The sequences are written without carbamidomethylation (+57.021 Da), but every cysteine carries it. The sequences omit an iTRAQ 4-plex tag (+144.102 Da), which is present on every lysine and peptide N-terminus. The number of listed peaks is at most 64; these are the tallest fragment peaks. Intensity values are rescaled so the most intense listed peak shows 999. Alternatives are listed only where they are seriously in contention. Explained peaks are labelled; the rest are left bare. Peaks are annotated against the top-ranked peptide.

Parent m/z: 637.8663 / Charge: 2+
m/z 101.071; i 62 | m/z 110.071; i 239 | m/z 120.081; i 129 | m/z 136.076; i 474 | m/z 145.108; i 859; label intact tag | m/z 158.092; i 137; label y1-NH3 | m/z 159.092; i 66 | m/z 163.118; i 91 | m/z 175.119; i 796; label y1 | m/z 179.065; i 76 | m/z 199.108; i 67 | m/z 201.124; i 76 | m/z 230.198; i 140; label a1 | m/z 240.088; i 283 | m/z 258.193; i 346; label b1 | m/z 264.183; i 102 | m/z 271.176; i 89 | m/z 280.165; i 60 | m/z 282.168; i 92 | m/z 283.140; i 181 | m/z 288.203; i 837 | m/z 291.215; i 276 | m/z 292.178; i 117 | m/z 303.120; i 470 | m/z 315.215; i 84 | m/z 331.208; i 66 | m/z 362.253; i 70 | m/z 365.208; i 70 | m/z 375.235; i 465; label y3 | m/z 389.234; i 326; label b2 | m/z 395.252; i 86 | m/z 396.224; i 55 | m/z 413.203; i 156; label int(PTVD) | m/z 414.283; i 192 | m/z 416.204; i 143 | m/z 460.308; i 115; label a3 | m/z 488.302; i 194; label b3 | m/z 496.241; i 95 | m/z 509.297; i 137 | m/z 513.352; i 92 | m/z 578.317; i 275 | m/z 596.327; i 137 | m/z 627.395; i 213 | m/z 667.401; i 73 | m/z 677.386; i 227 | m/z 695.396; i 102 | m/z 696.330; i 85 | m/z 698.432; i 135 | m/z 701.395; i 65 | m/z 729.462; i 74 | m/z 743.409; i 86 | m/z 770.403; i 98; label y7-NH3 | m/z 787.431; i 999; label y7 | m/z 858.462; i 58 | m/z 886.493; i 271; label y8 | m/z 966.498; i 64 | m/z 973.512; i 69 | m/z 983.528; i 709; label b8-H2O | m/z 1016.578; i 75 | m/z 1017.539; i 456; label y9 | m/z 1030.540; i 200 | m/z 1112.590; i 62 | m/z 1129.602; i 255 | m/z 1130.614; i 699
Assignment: IMVPTVDTVR
Reliability: firm, 99%
Mods: only the fixed ones
Theoretical neutral mass: 1273.7186 Da
Precursor mass error: -0.4 ppm
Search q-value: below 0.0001
Neutral mass: 1273.718 Da
Order taken from the database: P4-D7, T8-V9

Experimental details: The origin of the sample is Mus musculus. Conditions of this sample: material: sperm; itraq mix: Cmtm4 knockout and wild type. Protein digestion was performed with trypsin. What were the spectra measured on? Q Exactive.